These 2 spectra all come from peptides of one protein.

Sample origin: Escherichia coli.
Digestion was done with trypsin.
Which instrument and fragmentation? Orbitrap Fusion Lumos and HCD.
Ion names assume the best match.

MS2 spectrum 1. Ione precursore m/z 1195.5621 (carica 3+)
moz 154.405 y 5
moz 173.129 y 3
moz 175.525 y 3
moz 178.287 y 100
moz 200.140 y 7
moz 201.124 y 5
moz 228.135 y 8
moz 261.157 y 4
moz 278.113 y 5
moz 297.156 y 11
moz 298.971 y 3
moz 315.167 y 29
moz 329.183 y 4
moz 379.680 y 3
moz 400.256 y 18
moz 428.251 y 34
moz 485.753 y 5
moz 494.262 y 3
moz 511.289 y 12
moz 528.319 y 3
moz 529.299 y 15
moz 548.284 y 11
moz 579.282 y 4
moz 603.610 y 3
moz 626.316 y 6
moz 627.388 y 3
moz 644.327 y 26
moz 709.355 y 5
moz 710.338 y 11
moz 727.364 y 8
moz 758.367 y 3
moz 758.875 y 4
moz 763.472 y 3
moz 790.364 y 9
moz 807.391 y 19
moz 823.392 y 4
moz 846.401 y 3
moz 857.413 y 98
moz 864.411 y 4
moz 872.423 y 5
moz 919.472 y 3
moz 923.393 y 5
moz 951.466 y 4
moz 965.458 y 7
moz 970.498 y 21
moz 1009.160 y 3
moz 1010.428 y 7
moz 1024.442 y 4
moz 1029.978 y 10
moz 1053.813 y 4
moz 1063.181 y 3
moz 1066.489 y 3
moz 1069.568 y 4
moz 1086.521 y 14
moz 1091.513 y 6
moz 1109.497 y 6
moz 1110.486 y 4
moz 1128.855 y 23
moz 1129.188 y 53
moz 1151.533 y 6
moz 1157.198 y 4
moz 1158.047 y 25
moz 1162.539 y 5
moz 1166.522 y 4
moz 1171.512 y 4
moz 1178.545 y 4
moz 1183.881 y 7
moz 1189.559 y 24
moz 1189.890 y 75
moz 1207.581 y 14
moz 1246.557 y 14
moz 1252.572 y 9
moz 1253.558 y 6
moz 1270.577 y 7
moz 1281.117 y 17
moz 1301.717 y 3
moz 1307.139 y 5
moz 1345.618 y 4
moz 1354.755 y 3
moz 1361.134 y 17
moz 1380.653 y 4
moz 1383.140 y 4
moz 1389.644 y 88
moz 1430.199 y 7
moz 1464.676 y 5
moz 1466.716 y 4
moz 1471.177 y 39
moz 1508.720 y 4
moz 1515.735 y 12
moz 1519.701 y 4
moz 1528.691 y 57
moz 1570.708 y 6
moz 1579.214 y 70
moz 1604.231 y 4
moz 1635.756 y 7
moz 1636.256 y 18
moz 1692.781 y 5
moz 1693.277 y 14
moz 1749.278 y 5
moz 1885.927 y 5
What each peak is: 173.129: a2 | 200.140: internal NL-CO | 201.124: b2 | 228.135: internal NL | 261.157: y2 | 297.156: b3-H2O | 315.167: b3 | 329.183: internal TNL | 400.256: a4 | 428.251: b4 | 511.289: b5-H2O | 529.299: b5 | 548.284: y4 | 626.316: b6-H2O | 644.327: b6 | 758.367: y13(2+) | 758.875: y13(2+) M+1 | 790.364: b7-NH3 | 807.391: b7 | 846.401: b8-H2O | 864.411: b8 | 872.423: y15(2+) | 923.393: y7 | 965.458: y17(2+) | 1010.428: y8 | 1024.442: b9 | 1029.978: y18(2+) | 1086.521: y19(2+) | 1109.497: y9 | 1128.855: y29(3+) | 1129.188: y29(3+) M+1 | 1158.047: y20(2+) | 1162.539: y30(3+) | 1171.512: b10 | 1189.559: prec-H2O(3+) | 1189.890: prec-NH3(3+) | 1207.581: y21(2+) | 1246.557: y10 | 1252.572: b11-H2O | 1253.558: b11-NH3 | 1270.577: b11 | 1281.117: y22(2+) | 1345.618: y11 | 1361.134: y23(2+) | 1389.644: y24(2+) | 1471.177: y25(2+) | 1508.720: b13-H2O | 1515.735: y13 | 1528.691: y26(2+) | 1570.708: y27-NH3(2+) | 1579.214: y27(2+) | 1635.756: y28(2+) | 1636.256: y28(2+) M+1 | 1692.781: y29(2+) | 1693.277: y29(2+) M+1
Peptide call: VTNLTDYGC(cam)FVE(me)IEEGVEGLVHVSEMDWTNK (prob. 90%)

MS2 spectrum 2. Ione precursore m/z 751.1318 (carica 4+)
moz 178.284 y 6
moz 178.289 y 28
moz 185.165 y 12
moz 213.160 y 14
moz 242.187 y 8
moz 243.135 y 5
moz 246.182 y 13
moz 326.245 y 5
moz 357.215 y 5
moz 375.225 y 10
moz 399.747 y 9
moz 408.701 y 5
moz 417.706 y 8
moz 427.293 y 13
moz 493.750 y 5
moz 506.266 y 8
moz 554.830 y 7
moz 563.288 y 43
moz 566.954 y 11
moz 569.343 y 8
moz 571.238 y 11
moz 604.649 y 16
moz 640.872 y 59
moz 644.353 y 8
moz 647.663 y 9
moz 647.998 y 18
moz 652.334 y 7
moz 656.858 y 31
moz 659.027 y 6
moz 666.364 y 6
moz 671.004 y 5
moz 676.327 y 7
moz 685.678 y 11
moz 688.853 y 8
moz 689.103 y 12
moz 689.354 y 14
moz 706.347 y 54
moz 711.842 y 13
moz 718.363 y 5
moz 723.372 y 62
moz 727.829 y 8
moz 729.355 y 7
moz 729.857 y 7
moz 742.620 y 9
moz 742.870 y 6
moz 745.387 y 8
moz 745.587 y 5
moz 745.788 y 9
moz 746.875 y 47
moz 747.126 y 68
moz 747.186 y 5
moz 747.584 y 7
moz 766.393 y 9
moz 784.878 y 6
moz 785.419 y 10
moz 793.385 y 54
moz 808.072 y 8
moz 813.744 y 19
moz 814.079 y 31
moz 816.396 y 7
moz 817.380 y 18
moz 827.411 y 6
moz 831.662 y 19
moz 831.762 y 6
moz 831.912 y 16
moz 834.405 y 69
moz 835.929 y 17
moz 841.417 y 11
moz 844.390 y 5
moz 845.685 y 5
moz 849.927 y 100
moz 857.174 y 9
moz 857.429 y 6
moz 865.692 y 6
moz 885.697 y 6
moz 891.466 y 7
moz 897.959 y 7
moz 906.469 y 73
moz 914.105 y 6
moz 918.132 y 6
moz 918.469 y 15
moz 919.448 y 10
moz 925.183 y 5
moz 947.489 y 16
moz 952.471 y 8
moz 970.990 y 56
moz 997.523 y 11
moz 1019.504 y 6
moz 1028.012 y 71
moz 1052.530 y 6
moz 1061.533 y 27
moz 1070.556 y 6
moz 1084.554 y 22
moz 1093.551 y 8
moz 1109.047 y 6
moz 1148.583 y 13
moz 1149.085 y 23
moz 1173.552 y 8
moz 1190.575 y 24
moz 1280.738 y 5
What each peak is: 185.165: internal VI-CO | 213.160: internal VI | 243.135: internal IE | 246.182: y2 | 357.215: y3-H2O | 375.225: y3 | 408.701: y7-H2O(2+) | 417.706: y7(2+) | 493.750: b9(2+) | 506.266: y4 | 563.288: y5 | 566.954: b15(3+) | 569.343: b5 | 604.649: b16(3+) | 647.663: b17(3+) | 647.998: b17(3+) M+1 | 652.334: y11(2+) | 685.678: b18(3+) | 706.347: y6 | 723.372: b19(3+) | 729.355: b13(2+) | 729.857: b13(2+) M+1 | 746.875: prec-NH3(4+) | 747.126: prec-NH3(4+) M+1 | 784.878: b14-NH3(2+) | 785.419: b7 | 793.385: b14(2+) | 813.744: b21(3+) | 814.079: b21(3+) M+1 | 816.396: y7-H2O | 817.380: y7-NH3 | 834.405: y7 | 841.417: b15-NH3(2+) | 849.927: b15(2+) | 897.959: b16-NH3(2+) | 906.469: b16(2+) | 919.448: b24(3+) | 947.489: y8 | 952.471: b25(3+) | 970.990: b17(2+) | 1019.504: b18-NH3(2+) | 1028.012: b18(2+) | 1061.533: y9 | 1084.554: b19(2+) | 1109.047: y19(2+) | 1148.583: b20(2+) | 1149.085: b20(2+) M+1 | 1190.575: y10
Peptide call: RAVIESENSAERDQLLENLQE(me)GMEVK (prob. 90%)

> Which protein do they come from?
Small ribosomal subunit protein bS1 (rpsA, P0AG69).

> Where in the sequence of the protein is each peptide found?
RAVIESENSAERDQLLENLQEGMEVK (171-196), VTNLTDYGCFVEIEEGVEGLVHVSEMDWTNK (284-314).

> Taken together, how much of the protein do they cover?
Residue count: 57 covered of 557 total (10%).